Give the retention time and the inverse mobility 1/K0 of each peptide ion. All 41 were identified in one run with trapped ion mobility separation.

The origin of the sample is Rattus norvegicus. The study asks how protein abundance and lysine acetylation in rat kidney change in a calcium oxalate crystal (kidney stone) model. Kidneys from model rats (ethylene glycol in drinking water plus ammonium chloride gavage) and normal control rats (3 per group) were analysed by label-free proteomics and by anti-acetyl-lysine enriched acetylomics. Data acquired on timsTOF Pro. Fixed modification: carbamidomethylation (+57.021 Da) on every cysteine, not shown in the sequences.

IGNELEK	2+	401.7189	10.6	0.765
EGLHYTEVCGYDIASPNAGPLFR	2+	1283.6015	68.1	1.342
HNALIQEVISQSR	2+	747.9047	44.5	1.034
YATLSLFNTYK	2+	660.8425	64.5	1.000
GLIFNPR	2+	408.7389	40.1	0.806
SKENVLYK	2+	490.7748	9.2	0.850
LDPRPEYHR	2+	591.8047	9.2	0.939
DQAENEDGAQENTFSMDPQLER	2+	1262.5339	47.5	1.283
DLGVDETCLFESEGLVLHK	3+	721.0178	76.3	0.983
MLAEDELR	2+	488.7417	27.1	0.880
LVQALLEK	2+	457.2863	43.9	0.833
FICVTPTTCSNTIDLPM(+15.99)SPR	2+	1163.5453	62.0	1.280
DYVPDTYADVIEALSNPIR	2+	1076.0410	82.6	1.234
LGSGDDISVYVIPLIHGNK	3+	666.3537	77.5	0.971
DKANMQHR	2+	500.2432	3.9	0.831
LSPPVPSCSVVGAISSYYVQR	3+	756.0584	79.1	1.124
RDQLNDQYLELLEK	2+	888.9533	60.1	1.148
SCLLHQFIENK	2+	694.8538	41.1	1.027
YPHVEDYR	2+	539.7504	16.7	0.904
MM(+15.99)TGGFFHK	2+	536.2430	23.0	0.875
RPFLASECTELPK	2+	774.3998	35.7	1.098
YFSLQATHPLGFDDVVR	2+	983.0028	67.6	1.227
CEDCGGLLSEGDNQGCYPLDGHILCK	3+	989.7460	59.3	1.031
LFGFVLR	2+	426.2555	71.7	0.812
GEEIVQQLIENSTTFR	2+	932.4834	79.0	1.203
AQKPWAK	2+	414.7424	7.9	0.837
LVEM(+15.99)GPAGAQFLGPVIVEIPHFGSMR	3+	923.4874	80.3	1.209
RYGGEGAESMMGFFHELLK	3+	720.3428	78.6	1.037
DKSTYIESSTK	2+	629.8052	9.1	0.961
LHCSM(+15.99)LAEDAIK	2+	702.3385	21.8	1.017
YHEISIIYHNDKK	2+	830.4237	18.7	1.167
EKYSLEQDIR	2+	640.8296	23.2	0.976
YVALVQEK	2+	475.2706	24.1	0.852
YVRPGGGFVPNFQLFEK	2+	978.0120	72.2	1.201
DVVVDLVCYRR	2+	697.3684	50.0	1.028
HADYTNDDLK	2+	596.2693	9.3	0.955
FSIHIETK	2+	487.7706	31.6	0.866
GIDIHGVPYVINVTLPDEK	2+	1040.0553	76.7	1.234
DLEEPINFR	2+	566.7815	49.9	0.885
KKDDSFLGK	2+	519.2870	9.2	0.876
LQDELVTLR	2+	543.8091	43.6	0.900